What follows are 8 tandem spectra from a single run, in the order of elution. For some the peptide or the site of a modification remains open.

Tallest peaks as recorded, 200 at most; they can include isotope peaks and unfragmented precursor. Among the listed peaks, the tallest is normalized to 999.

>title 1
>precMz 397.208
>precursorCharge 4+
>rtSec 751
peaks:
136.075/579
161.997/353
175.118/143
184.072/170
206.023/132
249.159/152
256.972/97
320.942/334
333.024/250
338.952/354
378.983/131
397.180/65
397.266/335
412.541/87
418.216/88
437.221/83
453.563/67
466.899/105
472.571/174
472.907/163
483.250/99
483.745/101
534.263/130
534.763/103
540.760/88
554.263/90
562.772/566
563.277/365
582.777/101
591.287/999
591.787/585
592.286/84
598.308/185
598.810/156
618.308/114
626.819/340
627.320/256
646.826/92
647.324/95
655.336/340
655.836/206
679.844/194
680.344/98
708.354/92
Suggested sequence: IYKTDRDK[GG]YNR (95%)
Elemental formula: C68H108N22O22
Share of listed intensity explained: 39%
Bonds covered: 5 of 10
Neutral mass: 1584.803 Da
Explained peaks: 175.118 (y1), 483.250 (y6++), 540.760 (y7++), 591.287 (y8++), 655.336 (y9++), 437.221 (y9+++), 582.777 (y8-NH3++), 646.826 (y9-NH3++), 249.159 (a2), 136.075 (imm. Y), 591.787 (y8++ M+1), 592.286 (y8++ M+2), 647.324 (y9-NH3++ M+1), 655.836 (y9++ M+1)

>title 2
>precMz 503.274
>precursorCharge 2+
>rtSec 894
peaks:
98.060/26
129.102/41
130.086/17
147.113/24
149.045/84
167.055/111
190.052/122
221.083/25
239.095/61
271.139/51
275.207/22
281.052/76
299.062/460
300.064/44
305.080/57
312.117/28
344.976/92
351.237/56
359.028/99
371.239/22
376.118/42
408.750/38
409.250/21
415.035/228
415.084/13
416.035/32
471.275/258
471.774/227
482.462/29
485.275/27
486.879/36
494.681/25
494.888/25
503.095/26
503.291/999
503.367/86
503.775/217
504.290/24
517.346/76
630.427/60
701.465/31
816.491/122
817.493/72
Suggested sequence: [Acetyl]-M[Oxidation]DAIK[GG]KK (80%); else [Acetyl]-M[Oxidation]DAIKK[GG]K (20%)
Positional isomers that this scan does not fully resolve.
Neutral mass: 1004.533 Da
Explained peaks, assuming the first: 147.113 (y1), 275.207 (y2), 517.346 (y3), 630.427 (y4), 701.465 (y5), 351.237 (y5++), 816.491 (y6), 408.750 (y6++), 190.052 (b1), 305.080 (b2), 376.118 (b3), 129.102 (y1-H2O), 130.086 (y1-NH3), 312.117 (b3-CH4SO), 471.275 (precursor-CH4SO++), 409.250 (y6++ M+1), 471.774 (precursor-CH4SO++ M+1), 817.493 (y6 M+1)

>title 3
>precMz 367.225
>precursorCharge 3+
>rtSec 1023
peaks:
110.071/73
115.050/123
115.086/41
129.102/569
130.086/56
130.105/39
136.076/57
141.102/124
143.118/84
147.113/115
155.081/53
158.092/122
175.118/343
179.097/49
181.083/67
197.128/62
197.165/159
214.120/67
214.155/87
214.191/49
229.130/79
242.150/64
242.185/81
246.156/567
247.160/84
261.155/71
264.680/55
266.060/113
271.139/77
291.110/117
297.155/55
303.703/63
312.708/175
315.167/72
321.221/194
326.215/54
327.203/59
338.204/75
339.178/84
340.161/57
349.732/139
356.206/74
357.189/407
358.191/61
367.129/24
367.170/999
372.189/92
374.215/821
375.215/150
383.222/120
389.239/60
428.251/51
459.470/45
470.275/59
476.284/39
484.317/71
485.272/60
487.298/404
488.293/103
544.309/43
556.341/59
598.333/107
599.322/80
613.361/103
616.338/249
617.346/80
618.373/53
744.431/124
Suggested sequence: KIK[GG]ELQAR (45%); else KLK[GG]ELQAR (45%)
The sequence fits with Ile and with Leu.
Neutral mass: 1098.653 Da
Explained peaks, assuming the first: 175.118 (y1), 246.156 (y2), 374.215 (y3), 487.298 (y4), 616.338 (y5), 242.185 (b2), 484.317 (b3), 613.361 (b4), 158.092 (y1-NH3), 229.130 (y2-NH3), 357.189 (y3-NH3), 179.097 (y3-NH3++), 470.275 (y4-NH3), 598.333 (y5-H2O), 599.322 (y5-NH3), 214.191 (a2), 214.155 (internal-LQ-CO), 242.150 (internal-LQ), 372.189 (internal-K[GG]E), 485.272 (internal-IK[GG]E), 247.160 (y2 M+1), 358.191 (y3-NH3 M+1), 375.215 (y3 M+1), 617.346 (y5 M+1)

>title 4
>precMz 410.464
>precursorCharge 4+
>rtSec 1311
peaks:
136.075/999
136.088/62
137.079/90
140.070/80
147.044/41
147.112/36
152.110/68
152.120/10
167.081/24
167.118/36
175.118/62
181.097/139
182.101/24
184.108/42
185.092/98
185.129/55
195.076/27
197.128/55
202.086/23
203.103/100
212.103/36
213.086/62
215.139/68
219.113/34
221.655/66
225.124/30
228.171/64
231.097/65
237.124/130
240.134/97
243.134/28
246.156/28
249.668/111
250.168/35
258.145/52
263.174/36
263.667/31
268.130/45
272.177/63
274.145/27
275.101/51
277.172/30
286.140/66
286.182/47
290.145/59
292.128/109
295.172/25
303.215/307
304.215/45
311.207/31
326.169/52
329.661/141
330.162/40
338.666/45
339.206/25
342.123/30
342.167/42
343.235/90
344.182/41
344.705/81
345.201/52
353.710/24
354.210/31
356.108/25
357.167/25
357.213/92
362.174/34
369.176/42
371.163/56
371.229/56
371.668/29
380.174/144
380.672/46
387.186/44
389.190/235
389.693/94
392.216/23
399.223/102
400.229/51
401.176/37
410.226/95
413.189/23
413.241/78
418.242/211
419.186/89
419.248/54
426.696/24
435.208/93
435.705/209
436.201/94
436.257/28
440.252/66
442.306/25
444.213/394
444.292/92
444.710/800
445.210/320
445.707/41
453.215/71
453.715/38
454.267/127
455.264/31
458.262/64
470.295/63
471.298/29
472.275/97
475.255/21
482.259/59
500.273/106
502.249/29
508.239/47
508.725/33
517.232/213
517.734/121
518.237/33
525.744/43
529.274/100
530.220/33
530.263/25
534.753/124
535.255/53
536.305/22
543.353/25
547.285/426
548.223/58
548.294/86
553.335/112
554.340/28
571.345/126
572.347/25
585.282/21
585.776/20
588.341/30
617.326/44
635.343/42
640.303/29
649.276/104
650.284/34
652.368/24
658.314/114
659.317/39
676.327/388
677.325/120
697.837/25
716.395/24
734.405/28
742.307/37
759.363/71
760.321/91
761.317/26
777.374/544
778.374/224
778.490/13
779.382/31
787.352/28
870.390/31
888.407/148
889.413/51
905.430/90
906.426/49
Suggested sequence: VKELTYQTEEDRK (99%)
Elemental formula: C70H115N19O26
Share of listed intensity explained: 64%
Bonds covered: 11 of 12
Neutral mass: 1637.827 Da
Explained peaks: 147.112 (y1), 303.215 (y2), 152.110 (y2++), 418.242 (y3), 547.285 (y4), 274.145 (y4++), 676.327 (y5), 338.666 (y5++), 777.374 (y6), 389.190 (y6++), 905.430 (y7), 453.215 (y7++), 534.753 (y8++), 585.282 (y9++), 228.171 (b2), 357.213 (b3), 470.295 (b4), 571.345 (b5), 734.405 (b6), 482.259 (b8++), 286.182 (y2-NH3), 400.229 (y3-H2O), 529.274 (y4-H2O), 530.263 (y4-NH3), 658.314 (y5-H2O), 329.661 (y5-H2O++), 759.363 (y6-H2O), 888.407 (y7-NH3), 444.213 (y7-H2O++), 444.710 (y7-NH3++), 525.744 (y8-H2O++), 697.837 (y11-NH3++), 339.206 (b3-H2O), 553.335 (b5-H2O), 277.172 (b5-H2O++), 716.395 (b6-H2O), 543.353 (a5), 197.128 (internal-LT-H2O), 203.103 (internal-TE-CO), 213.086 (internal-TE-H2O), 215.139 (internal-LT), 225.124 (internal-EL-H2O), 231.097 (internal-TE), 240.134 (internal-KE-H2O), 243.134 (internal-EL), 258.145 (internal-KE), 292.128 (internal-YQ), 326.169 (internal-ELT-H2O), 344.182 (internal-ELT), 371.229 (internal-KEL), 401.176 (internal-EDR), 472.275 (internal-KELT), 530.220 (internal-EEDR), 136.075 (imm. Y), 137.079 (imm. Y M+1), 304.215 (y2 M+1), 330.162 (y5-H2O++ M+1), 389.693 (y6++ M+1), 419.248 (y3 M+1), 445.210 (y7-NH3++ M+1), 453.715 (y7++ M+1), 471.298 (b4 M+1), 535.255 (y8++ M+1), 548.294 (y4 M+1), 554.340 (b5-H2O M+1), 572.347 (b5 M+1), 659.317 (y5-H2O M+1), 677.325 (y5 M+1), 778.374 (y6 M+1), 779.382 (y6 M+2), 889.413 (y7-NH3 M+1), 906.426 (y7 M+1)

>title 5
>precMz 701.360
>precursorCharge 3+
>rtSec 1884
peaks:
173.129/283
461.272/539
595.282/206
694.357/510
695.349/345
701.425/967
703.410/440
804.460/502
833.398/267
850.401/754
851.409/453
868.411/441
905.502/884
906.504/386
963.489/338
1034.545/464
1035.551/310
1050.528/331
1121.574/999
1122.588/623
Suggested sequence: SIHEQVSSISETTK[GG]SVQK (99%)
Elemental formula: C87H148N26O34
Share of listed intensity explained: 88%
Bonds covered: 9 of 17
Neutral mass: 2101.058 Da
Explained peaks: 461.272 (y4), 703.410 (y5), 804.460 (y6), 905.502 (y7), 1034.545 (y8), 1121.574 (y9), 595.282 (b5), 694.357 (b6), 868.411 (b8), 850.401 (b8-H2O), 963.489 (b9-H2O), 1050.528 (b10-H2O), 173.129 (a2), 695.349 (precursor-H2O+++), 851.409 (b8-H2O M+1), 906.504 (y7 M+1), 1035.551 (y8 M+1), 1122.588 (y9 M+1)

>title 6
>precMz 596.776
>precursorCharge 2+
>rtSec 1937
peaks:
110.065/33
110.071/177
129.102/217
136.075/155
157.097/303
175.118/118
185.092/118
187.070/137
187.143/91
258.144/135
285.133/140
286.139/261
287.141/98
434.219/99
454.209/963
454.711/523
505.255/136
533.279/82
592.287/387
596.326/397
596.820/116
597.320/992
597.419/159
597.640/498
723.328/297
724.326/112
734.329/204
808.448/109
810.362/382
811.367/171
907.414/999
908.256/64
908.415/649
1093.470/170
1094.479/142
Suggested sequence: VGEPSMSAMQR (99%)
Elemental formula: C47H81N15O17S2
Share of listed intensity explained: 67%
Bonds covered: 9 of 10
Neutral mass: 1191.537 Da
Explained peaks: 175.118 (y1), 434.219 (y3), 505.255 (y4), 592.287 (y5), 723.328 (y6), 810.362 (y7), 907.414 (y8), 454.209 (y8++), 1093.470 (y10), 157.097 (b2), 286.139 (b3), 129.102 (a2), 258.144 (a3), 185.092 (internal-PS), 187.070 (internal-GE), 287.141 (b3 M+1), 454.711 (y8++ M+1), 724.326 (y6 M+1), 811.367 (y7 M+1), 908.415 (y8 M+1), 1094.479 (y10 M+1)

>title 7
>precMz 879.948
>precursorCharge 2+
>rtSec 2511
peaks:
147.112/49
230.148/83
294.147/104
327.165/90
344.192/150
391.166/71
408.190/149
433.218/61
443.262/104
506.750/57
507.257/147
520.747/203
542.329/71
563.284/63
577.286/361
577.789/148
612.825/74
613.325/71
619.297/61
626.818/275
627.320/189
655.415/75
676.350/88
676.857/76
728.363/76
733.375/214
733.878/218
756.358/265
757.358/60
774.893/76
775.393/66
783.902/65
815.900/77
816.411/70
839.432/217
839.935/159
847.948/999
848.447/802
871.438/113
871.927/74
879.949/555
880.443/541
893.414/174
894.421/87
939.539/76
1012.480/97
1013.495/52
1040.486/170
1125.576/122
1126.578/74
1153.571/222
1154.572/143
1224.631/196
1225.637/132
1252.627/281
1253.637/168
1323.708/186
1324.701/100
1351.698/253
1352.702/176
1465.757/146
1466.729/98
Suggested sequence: FREWHHFLVVNM[Oxidation]K (99%)
Elemental formula: C83H119N23O18S
Share of listed intensity explained: 87%
Bonds covered: 11 of 12
Neutral mass: 1757.881 Da
Explained peaks: 147.112 (y1), 294.147 (y2), 408.190 (y3), 507.257 (y4), 728.363 (y11++), 433.218 (b3), 619.297 (b4), 756.358 (b5), 893.414 (b6), 1040.486 (b7), 520.747 (b7++), 1153.571 (b8), 577.286 (b8++), 1252.627 (b9), 626.818 (b9++), 1351.698 (b10), 676.350 (b10++), 1465.757 (b11), 733.375 (b11++), 230.148 (y2-CH4SO), 344.192 (y3-CH4SO), 391.166 (y3-NH3), 443.262 (y4-CH4SO), 542.329 (y5-CH4SO), 655.415 (y6-CH4SO), 939.539 (y8-CH4SO), 1125.576 (a8), 1224.631 (a9), 1323.708 (a10), 847.948 (precursor-CH4SO++), 871.438 (precursor-NH3++), 879.949 (precursor++), 577.789 (b8++ M+1), 627.320 (b9++ M+1), 676.857 (b10++ M+1), 733.878 (b11++ M+1), 757.358 (b5 M+1), 848.447 (precursor-CH4SO++ M+1), 880.443 (precursor++ M+1), 894.421 (b6 M+1), 1126.578 (a8 M+1), 1154.572 (b8 M+1), 1225.637 (a9 M+1), 1253.637 (b9 M+1), 1324.701 (a10 M+1), 1352.702 (b10 M+1)

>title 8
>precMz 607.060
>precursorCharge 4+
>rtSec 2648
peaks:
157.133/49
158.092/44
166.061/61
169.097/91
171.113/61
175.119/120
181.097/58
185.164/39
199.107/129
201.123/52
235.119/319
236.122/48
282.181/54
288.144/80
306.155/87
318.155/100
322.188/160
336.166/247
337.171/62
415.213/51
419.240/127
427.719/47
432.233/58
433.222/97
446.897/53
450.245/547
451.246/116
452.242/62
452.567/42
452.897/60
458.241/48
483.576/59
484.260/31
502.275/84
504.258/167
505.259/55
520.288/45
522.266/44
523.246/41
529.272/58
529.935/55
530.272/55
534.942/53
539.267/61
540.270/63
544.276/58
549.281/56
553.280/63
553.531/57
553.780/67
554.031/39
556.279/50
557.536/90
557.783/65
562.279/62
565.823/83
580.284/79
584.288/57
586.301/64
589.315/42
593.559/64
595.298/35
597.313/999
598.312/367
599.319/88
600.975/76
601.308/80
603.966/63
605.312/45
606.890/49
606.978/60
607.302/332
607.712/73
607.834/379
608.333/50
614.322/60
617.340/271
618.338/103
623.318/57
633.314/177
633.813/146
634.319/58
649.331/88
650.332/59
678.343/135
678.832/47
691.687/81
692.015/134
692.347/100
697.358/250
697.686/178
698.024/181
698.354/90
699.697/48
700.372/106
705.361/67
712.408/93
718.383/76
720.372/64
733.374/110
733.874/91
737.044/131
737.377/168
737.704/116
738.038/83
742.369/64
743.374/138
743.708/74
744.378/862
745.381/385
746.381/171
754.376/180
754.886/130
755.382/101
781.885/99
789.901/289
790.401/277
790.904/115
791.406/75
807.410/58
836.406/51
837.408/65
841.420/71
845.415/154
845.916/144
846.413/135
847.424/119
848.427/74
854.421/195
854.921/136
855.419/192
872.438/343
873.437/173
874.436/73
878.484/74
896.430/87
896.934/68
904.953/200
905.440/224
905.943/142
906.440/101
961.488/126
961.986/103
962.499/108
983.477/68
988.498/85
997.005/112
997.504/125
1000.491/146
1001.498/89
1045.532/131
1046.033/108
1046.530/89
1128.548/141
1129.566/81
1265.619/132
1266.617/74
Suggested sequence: TPHPALTEAK[GG]HQQQFFQFR (99%)
Elemental formula: C110H161N33O30
Share of listed intensity explained: 63%
Bonds covered: 17 of 18
Neutral mass: 2424.211 Da
Explained peaks: 175.119 (y1), 322.188 (y2), 450.245 (y3), 597.313 (y4), 744.378 (y5), 872.438 (y6), 1000.491 (y7), 1128.548 (y8), 1265.619 (y9), 633.314 (y9++), 754.376 (y10++), 789.901 (y11++), 854.421 (y12++), 904.953 (y13++), 961.488 (y14++), 997.005 (y15++), 1045.532 (y16++), 697.358 (y16+++), 557.536 (y17++++), 199.107 (b2), 336.166 (b3), 433.222 (b4), 504.258 (b5), 617.340 (b6), 718.383 (b7), 649.331 (b11++), 841.420 (b14++), 988.498 (b16++), 158.092 (y1-NH3), 432.233 (y3-H2O), 580.284 (y4-NH3), 983.477 (y7-NH3), 556.279 (y8-NH3++), 845.415 (y12-H2O++), 896.430 (y13-NH3++), 181.097 (b2-H2O), 318.155 (b3-H2O), 415.213 (b4-H2O), 700.372 (b7-H2O), 171.113 (a2), 169.097 (internal-PA), 235.119 (internal-PH), 282.181 (internal-PAL), 306.155 (internal-HPA), 419.240 (internal-HPAL), 236.122 (internal-PH M+1), 337.171 (b3 M+1), 451.246 (y3 M+1), 505.259 (b5 M+1), 557.783 (y17++++ M+1), 598.312 (y4 M+1), 599.319 (y4 M+2), 618.338 (b6 M+1), 633.813 (y9++ M+1), 634.319 (y9++ M+2), 745.381 (y5 M+1), 746.381 (y5 M+2), 790.401 (y11++ M+1), 790.904 (y11++ M+2), 791.406 (y11++ M+3), 845.916 (y12-H2O++ M+1), 846.413 (y12-H2O++ M+2), 854.921 (y12++ M+1), 855.419 (y12++ M+2), 873.437 (y6 M+1), 874.436 (y6 M+2), 896.934 (y13-NH3++ M+1), 961.986 (y14++ M+1), 997.504 (y15++ M+1), 1001.498 (y7 M+1), 1046.033 (y16++ M+1), 1046.530 (y16++ M+2), 1266.617 (y9 M+1)

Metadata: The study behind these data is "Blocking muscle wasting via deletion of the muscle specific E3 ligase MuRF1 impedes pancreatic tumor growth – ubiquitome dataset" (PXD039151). The sample material stems from Mus musculus. Tibialis anterior muscles pooled per group (3-6 mice), proteins extracted and trypsin digested, diGly (K-ε-GG) peptides enriched with the PTMScan Ubiquitin Remnant Motif kit, LC-MS/MS on Orbitrap Fusion Lumos. Experimental condition: material: tibialis anterior muscle (pooled); extract: diGly (K-ε-GG) ubiquitin remnant peptide enrichment. The enzyme used for digestion was trypsin. The measurements used Orbitrap Fusion Lumos as the mass spectrometer and HCD for fragmentation.